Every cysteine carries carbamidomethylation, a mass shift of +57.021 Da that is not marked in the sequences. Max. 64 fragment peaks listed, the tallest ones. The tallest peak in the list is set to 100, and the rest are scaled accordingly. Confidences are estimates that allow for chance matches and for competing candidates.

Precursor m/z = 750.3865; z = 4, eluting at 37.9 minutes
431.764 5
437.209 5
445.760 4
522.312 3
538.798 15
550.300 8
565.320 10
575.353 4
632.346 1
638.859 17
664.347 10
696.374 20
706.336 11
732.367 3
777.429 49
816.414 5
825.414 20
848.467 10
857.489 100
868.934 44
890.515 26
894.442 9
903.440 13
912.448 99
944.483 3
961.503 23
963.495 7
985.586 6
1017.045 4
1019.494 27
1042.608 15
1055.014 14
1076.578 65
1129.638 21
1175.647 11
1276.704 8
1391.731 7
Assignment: LDAHLGGLLADVSSEEDFSGKPGQSTVLR - confident
Mods: none
Formula: C129H208N36O46
Precursor mass error: +4.2 ppm
Cleavages seen: 16 of 28
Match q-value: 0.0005
Neutral mass: 2997.517 Da
Order not shown by the fragments: L1-L5, P22-Q24, S25-R29
Fragment matches: 857.489 -> y8, 912.448 -> y17^2, 1076.578 -> b11, 777.429 -> b8, 868.934 -> y16^2, 1019.494 -> y19^2, 890.515 -> b9, 1129.638 -> y11, 696.374 -> y13^2, 825.414 -> y15^2, 638.859 -> y12^2, 538.798 -> b11^2, 1042.608 -> y10, 1055.014 -> y20^2, 903.440 -> y17-18^2, 1175.647 -> b12, 664.347 -> b7, 565.320 -> y11^2, 1276.704 -> y12, 550.300 -> b5, 1391.731 -> y13, 985.586 -> y9, 816.414 -> y15-18^2, 575.353 -> y5, 445.760 -> b9^2

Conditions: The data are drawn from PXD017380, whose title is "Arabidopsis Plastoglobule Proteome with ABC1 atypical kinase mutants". The sample originates from Arabidopsis thaliana. The sample: strain: Col-0; time: 2.5 weeks growth; medium: soil, 16 hour photoperiod. Enzyme used for proteolysis: trypsin. These spectra were measured on Q Exactive.